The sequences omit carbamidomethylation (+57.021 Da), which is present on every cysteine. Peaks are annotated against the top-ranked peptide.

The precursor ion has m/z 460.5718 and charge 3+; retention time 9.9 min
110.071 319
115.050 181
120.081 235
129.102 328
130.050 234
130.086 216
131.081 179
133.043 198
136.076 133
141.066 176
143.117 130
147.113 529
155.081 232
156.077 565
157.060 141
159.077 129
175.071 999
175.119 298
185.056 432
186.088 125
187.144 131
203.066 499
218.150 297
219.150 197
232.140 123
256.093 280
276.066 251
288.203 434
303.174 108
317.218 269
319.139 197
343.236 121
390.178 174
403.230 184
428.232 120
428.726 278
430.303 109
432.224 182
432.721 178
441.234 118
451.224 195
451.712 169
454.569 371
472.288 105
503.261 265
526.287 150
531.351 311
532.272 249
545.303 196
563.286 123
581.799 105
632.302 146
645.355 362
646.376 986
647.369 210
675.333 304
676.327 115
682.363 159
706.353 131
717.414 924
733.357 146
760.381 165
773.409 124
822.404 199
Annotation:
- 175.119: y1 +R
- 303.174: y2 +Q
- 432.224: y3 +E
- 545.303: y4 +L
- 682.363: y5 +H
- 441.234: y7(2+) +QA
- 526.287: y9(2+) +GI
- 432.721: y7-NH3(2+)
- 581.799: y10-H2O(2+)
- 454.569: precursor-H2O(3+)
- 110.071: imm. H
Candidates, best first:
- QAEGIQAHLEQR, probability 0.90
PTMs: none
Formula: C57H94N20O20
Monoisotopic mass: 1378.6953 Da
Error: -1.3 ppm
Precursor neutral mass: 1378.694 Da
Apparently also in the isolation window: DSADTIVAK [z=2] - y1 147.113, b2 203.066, y2 218.150, y3 317.218, y4 430.303, y5 531.351, y6 646.376, y7 717.414

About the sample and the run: The specimen is from Scophthalmus maximus. Sample conditions: material: liver lipid droplets; time: 48 hours post-injection; treatment: PBS injection (control). Proteolysis was carried out with trypsin. Mass spectrometer Q Exactive HF, fragmentation HCD.